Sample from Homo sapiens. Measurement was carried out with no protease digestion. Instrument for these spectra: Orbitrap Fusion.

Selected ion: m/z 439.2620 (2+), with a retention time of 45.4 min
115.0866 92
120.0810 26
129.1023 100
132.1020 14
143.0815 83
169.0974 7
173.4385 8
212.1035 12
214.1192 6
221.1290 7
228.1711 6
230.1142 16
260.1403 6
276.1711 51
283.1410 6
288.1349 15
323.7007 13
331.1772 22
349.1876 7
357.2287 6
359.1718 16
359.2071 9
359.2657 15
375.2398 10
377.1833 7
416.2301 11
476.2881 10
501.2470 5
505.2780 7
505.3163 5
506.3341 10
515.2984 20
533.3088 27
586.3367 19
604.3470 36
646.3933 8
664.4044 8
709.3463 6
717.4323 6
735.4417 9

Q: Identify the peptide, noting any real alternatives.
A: AAAGTFKVL
P(correct): 99%

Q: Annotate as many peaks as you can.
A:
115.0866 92 a2
120.0810 26 immonium F
129.1023 100 ?
132.1020 14 y1
143.0815 83 b2
169.0974 7 ?
173.4385 8 ?
212.1035 12 int(AGT-H2O)
214.1192 6 b3
221.1290 7 ?
228.1711 6 ?
230.1142 16 int(AGT)
260.1403 6 ?
276.1711 51 ?
283.1410 6 ?
288.1349 15 ?
323.7007 13 y6-H2O^2+
331.1772 22 ?
349.1876 7 ?
357.2287 6 ?
359.1718 16 ?
359.2071 9 ?
359.2657 15 y3
375.2398 10 int(FKV)
377.1833 7 int(AGTF)
416.2301 11 ?
476.2881 10 int(TFKV)
501.2470 5 b6-H2O
505.2780 7 ?
505.3163 5 ?
506.3341 10 y4
515.2984 20 ?
533.3088 27 ?
586.3367 19 ?
604.3470 36 ?
646.3933 8 y6-H2O
664.4044 8 y6
709.3463 6 ?
717.4323 6 y7-H2O
735.4417 9 y7

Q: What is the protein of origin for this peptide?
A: Zinc finger protein 804A (ZNF804A, Q7Z570), residues 1117 to 1125.

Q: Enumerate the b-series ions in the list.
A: b2 and b3.

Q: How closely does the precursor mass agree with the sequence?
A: The calculated value is m/z 439.2607, and the resulting error is +2.9 ppm.

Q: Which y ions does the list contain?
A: y1, y3, y4, y6 and y7.